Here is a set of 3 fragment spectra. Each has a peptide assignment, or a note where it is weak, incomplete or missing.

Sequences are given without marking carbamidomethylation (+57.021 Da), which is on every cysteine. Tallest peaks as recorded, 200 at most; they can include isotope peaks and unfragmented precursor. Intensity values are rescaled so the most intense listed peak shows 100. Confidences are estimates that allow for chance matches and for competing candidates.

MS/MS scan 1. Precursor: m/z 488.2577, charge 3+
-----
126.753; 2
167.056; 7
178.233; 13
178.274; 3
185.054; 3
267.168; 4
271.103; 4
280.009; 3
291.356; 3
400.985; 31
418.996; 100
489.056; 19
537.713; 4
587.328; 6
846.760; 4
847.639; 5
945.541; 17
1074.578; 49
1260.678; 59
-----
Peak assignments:
945.541  y8
1074.578  y9 +E
587.328  y10++ +V
1260.678  y11 +S
185.054  b2-NH3
271.103  b3-H2O
Assignment: SNSVESPVRPHPR picked at isotope +1
Probability: 90%
Chemical formula: C61H100N22O20
Observed mass: 1461.751 Da (M+1 peak)

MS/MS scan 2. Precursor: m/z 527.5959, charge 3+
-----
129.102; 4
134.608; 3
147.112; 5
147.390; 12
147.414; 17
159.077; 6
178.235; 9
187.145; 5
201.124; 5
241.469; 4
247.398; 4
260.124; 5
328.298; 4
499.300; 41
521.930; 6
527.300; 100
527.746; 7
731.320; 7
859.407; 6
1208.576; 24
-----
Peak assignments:
147.112  y1 +K
731.320  y6
859.407  y7 +K
1208.576  y10 +TTF
159.077  b2 +TG
260.124  b3 +T
129.102  y1-H2O
Assignment: TGTITTFKN[+0.9840]AHNM[+15.9949]K
Probability: 50%
Also possible: TGTITTFKNAHN[+0.9840]M[+15.9949]K - 35%; other - 15%
Observed mass: 1579.766 Da

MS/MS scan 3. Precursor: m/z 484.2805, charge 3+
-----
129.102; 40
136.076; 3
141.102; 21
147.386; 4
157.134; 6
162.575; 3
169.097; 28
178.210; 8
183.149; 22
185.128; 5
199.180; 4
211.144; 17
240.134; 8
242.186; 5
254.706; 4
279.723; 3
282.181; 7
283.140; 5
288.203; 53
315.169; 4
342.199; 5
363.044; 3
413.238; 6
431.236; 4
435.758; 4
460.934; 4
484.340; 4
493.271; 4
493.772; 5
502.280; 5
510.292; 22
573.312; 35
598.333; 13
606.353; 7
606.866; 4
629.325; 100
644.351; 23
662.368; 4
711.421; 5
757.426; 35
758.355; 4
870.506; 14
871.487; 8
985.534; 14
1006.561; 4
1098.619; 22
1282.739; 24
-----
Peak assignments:
288.203  y2 +LR
629.325  y5 +PED
315.169  y5++
757.426  y6 +K
870.506  y7 +I
435.758  y7++
985.534  y8 +D
493.271  y8++
1098.619  y9 +L
606.353  y10++ +I
1282.739  y11 +A
169.097  b2 +AP
240.134  b3 +A
573.312  b11-H2O++
141.102  a2
157.134  int. AI-CO
185.128  int. AI
242.186  int. IK
282.181  int. PAI
413.238  int. AILD
510.292  int. PAILD
493.772  y8++ iso1
Assignment: APAILDIKPEDLR
Probability: 99%
Chemical formula: C65H111N17O20
Observed mass: 1449.820 Da

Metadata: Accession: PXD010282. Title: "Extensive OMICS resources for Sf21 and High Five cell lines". Species listed for the study: Spodoptera frugiperda and Trichoplusia ni. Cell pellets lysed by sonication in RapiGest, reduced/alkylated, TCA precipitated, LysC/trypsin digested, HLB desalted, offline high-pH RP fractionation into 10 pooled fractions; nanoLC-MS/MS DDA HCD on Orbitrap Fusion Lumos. Protease used: trypsin. Note that fragments of known charge are reported as if singly charged.